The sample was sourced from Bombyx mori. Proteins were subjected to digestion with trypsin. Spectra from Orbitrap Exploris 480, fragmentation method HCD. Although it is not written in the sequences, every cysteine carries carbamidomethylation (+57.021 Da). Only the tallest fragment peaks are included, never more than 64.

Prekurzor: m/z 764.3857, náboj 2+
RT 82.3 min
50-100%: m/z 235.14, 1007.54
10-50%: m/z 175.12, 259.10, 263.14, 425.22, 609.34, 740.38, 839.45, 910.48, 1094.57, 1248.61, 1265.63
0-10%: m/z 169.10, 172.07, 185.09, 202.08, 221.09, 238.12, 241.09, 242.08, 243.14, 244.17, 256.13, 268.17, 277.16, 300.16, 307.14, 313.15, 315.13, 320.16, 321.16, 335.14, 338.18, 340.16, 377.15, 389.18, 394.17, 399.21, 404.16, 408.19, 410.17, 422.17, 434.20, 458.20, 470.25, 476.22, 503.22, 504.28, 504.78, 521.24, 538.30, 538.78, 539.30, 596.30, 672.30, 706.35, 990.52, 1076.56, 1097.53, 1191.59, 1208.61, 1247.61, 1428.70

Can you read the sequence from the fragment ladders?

Precursor neutral mass is 1526.757 Da (m/z 764.3857, charge state 2+).

The y ions, taken from the C-terminus, build up from water plus a proton (19.018):
y1 175.12: +156.10 = R
y2 338.18: +163.06 = Y
y3 425.22: +87.04 = S
y4 538.30: +113.08 = L/I
y5 609.34: +71.04 = A
y6 740.38: +131.04 = M
y7 839.45: +99.07 = V
y8 910.48: +71.03 = A
y9 1007.54: +97.06 = P
y10 1094.57: +87.03 = S
y11 1208.61: +114.04 = N
y12 1265.63: +57.02 = G
y13 1428.70: +163.07 = Y
Mass difference, last y ion to MH+: 99.06 = V

b ladder as read from the N-terminus, with a proton (1.007) as the base:
b2 263.14: +262.13 = a gap that may be V + Y (this step gives no order)
b3 320.16: +57.02 = G
b4 434.20: +114.04 = N
b5 521.24: +87.04 = S

The assignment is VYGNSPAVMALSYR, and calculation gives its mass as 1526.755 Da. The steps do not tell L from I, so the letters chosen there are not shown by the ladders.

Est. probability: 99%
Peak labels:
int. PA 169.10
int. GN 172.07
y1 175.12
int. SP 185.09
int. NS 202.08
int. YG 221.09
a2 235.14
int. SPA-H2O 238.12
int. GNS-H2O 241.09
int. SPA 256.13
int. GNS 259.10
b2 263.14
int. PAV 268.17
b3 320.16
y2-NH3 321.16
int. YGN 335.14
y2 338.18
int. PAVM 399.21
y3-NH3 408.19
int. YGNS 422.17
y3 425.22
b4 434.20
int. PAVMA 470.25
b5-H2O 503.22
b5 521.24
y4 538.30
y10-H2O++ 538.78
y11-NH3++ 596.30
y5 609.34
b7-NH3 672.30
y13-NH3++ 706.35
y6 740.38
y7 839.45
y8 910.48
y9-NH3 990.52
y9 1007.54
y10-H2O 1076.56
y10 1094.57
y11-NH3 1191.59
y11 1208.61
y12-H2O 1247.61
y12-NH3 1248.61
y12 1265.63
y13 1428.70